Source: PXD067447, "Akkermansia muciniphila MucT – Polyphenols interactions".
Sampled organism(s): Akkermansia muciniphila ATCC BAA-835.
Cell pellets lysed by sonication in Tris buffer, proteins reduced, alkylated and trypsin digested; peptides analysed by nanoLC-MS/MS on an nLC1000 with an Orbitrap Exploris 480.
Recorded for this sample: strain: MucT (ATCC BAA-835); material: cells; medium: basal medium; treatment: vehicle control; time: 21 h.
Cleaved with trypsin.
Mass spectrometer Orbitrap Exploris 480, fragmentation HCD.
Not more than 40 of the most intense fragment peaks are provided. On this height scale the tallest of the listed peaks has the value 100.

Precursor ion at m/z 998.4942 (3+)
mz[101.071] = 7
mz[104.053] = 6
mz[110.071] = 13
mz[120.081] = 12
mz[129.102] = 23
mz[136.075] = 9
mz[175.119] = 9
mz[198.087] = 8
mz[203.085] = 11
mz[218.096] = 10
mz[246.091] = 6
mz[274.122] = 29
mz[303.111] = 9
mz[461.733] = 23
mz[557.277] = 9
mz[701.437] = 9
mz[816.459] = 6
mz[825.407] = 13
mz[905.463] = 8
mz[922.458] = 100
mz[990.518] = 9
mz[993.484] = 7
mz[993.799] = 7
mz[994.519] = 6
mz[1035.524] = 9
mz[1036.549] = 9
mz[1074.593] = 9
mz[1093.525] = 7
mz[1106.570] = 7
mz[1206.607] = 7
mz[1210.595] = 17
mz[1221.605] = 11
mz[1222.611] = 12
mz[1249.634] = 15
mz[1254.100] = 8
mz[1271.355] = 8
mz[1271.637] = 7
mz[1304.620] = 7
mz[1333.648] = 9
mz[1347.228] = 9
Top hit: MAALTSPVSVQDMQAEIDALPPECLHAR
Posterior probability: 90%
Formula: C127H209N35O42S3 | Calculated monoisotopic mass: 2992.4456 Da | Mass error: +5.0 ppm | Share of listed intensity explained: 50% | Backbone bonds with an ion: 7 of 27 | Species: Akkermansia muciniphila | Order taken from the database: M1-A2, L4-I17, A19-L20, P22-A27
Interpreted peaks:
101.071 Imm-Q
104.053 Imm-M
110.071 Imm-H
175.119 y1
203.085 b2
274.122 b3
461.733 y8(2+)
557.277 b6-18
825.407 y7
922.458 y8
1106.570 y10
1221.605 y11
1222.611 y11 isotope